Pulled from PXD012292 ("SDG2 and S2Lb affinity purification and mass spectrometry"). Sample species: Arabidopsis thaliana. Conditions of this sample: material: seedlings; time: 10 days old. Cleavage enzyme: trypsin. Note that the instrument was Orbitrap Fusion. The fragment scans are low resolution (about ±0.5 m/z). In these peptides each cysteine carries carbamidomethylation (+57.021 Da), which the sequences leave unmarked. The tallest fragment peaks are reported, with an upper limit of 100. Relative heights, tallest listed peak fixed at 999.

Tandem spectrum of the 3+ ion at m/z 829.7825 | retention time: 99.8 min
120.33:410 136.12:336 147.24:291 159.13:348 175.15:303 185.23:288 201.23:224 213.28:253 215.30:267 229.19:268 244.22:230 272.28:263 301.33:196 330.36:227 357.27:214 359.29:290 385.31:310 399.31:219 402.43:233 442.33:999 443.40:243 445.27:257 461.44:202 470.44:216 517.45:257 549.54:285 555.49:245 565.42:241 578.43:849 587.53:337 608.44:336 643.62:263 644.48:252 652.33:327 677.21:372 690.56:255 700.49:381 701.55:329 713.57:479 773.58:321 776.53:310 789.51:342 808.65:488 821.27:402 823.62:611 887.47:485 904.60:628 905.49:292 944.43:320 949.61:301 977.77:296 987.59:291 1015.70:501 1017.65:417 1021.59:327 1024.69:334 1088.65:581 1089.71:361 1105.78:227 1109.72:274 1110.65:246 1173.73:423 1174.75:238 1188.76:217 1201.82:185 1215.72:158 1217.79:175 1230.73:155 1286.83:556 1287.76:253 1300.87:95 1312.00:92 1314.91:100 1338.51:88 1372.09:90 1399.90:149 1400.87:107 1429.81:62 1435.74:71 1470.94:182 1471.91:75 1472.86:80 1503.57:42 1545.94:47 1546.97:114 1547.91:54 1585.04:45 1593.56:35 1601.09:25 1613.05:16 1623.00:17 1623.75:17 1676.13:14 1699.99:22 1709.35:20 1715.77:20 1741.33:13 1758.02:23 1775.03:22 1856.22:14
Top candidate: [Acetyl]-RSVYEPLQTGLIAIDSM[Oxidation]IPIGR, probability 0.50; else other, probability 0.50
Fragment ions:
136.12,Imm-Y
175.15,y1+
215.30,y2-NH3+
357.27,a3+
385.31,b3+
442.33,y4+
443.40,y4+ isotope
555.49,y5+
587.53,b10++
700.49,b12++
789.51,y7+
887.47,b7+
904.60,y8+
905.49,y8+ isotope
987.59,a8+
1015.70,b8+
1017.65,y9+
1088.65,y10+
1089.71,y10+ isotope
1173.73,b10+
1174.75,b10+ isotope
1201.82,y11+
1286.83,b11+
1287.76,b11+ isotope
1314.91,y12+
1399.90,b12+
1400.87,b12+ isotope
1470.94,b13+
1471.91,b13+ isotope
1472.86,y14+
1601.09,y15+
1758.02,a16+